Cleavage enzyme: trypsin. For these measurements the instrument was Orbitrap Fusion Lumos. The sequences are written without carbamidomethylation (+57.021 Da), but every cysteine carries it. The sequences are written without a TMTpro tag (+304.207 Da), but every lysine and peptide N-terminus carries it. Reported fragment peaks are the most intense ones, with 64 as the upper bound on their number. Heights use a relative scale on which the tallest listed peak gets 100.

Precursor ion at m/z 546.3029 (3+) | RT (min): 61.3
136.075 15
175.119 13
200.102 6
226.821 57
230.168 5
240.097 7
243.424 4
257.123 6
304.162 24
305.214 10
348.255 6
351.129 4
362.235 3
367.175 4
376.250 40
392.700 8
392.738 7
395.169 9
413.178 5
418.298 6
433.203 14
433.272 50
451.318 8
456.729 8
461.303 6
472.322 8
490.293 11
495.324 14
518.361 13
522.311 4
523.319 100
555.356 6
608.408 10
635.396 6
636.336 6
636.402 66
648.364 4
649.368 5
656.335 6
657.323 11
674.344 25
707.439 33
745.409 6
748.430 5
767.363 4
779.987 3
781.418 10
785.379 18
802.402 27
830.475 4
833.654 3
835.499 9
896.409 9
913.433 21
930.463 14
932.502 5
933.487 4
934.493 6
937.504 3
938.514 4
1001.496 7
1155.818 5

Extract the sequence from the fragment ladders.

Precursor m/z 546.3029, charge 3+, neutral mass 1635.887 Da.

y ladder, starting at 19.018 for water plus a proton, read from the C-terminus:
y1 175.119: +156.101 = R
y2 304.162: +129.043 = E
y3 433.203: +129.041 = E
y5 674.344: +241.141 = a gap, perhaps L/I + Q
y6 802.402: +128.058 = Q
y7 930.463: +128.061 = Q
y8 1001.496: +71.033 = A
Last y -> MH+ (whole peptide): 635.40 = a gap of unknown composition

Reading the b ions from the N-terminus, with a proton (1.007) as the start:
b1 376.250: +375.243 = A with the terminal +304.21
b2 523.319: +147.069 = F
b3 636.402: +113.083 = L/I
b4 707.439: +71.037 = A
b5 835.499: +128.060 = Q

What the steps support is AFLAQQ[241.141]EER; they leave the rest open. L stands for leucine or isoleucine, which have the same mass.

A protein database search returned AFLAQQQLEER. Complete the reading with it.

QL accounts for the 241.141 gap (calc. 241.143).
Whole peptide: calculated 1635.891 Da, measured 1635.887.

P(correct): 0.99
What each peak is: y1 (175.119); internal AQ (200.102); internal QQ (257.123); y2 (304.162); intact tag (305.214); a1 (348.255); b1 (376.250); y6-H2O 2+ (392.700); y3 (433.203); y7-H2O 2+ (456.729); a2 (495.324); b2 (523.319); a3 (608.408); b3 (636.402); y5-H2O (656.335); y5-NH3 (657.323); y5 (674.344); b4 (707.439); y6-NH3 (785.379); y6 (802.402); b5 (835.499); y7-NH3 (913.433); y7 (930.463); y8 (1001.496)